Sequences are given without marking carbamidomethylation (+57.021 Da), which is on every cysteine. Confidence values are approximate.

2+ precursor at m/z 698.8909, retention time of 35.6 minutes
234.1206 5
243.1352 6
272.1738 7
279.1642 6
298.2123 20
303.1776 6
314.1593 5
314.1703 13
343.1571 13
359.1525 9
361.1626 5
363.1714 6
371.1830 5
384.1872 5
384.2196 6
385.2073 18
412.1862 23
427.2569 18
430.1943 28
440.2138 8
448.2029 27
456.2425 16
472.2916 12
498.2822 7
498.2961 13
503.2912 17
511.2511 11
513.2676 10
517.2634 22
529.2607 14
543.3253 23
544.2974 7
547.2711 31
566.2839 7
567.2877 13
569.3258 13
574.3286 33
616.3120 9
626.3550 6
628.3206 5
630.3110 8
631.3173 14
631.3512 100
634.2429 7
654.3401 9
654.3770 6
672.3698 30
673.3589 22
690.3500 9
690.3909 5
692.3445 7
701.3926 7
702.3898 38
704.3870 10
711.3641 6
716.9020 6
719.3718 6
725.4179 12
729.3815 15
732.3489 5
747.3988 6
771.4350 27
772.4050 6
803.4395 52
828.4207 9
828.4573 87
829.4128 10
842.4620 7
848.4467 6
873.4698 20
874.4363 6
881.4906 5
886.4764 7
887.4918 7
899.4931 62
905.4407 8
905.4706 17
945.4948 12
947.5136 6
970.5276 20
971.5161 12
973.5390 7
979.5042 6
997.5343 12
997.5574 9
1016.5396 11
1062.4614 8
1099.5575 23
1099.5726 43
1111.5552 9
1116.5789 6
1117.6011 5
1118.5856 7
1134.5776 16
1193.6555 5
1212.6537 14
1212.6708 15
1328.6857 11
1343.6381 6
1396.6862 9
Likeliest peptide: AILEAAGVEATVPR
Probability: 99%
Other possibilities: nothing close
Modifications: none
Chemical formula: C61H105N17O20
Bonds covered: 10 of 13
From protein: HTH tetR-type domain-containing protein (CCNA_00529, A0A0H3C4W5)
Location: 118-131
Ion assignments:
  828.4573 y(8)
  899.4931 y(9)
  1099.5726 y(11)
  672.3698 y(6)
  771.4350 y(7)
  543.3253 y(5)
  298.2123 b(3)
  970.5276 y(10)
  385.2073 LEAA internal
  427.2569 b(4)
  1212.6537 y(12)
  498.2961 b(5)
  569.3258 b(6)
  314.1703 LEA internal
  725.4179 b(8)
  472.2916 y(4)
  272.1738 y(2)
  654.3770 y(13)-H2O^2+
  626.3550 b(7)
  690.3909 precursor-NH3^2+
  881.4906 y(9)-H2O

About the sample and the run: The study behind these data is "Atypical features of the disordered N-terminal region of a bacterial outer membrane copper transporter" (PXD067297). Source organism: Caulobacter vibrioides NA1000. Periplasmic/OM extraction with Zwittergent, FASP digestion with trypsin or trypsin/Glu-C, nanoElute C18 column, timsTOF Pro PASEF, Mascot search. The protein sample was treated with trypsin for digestion. Instrument | timsTOF Pro.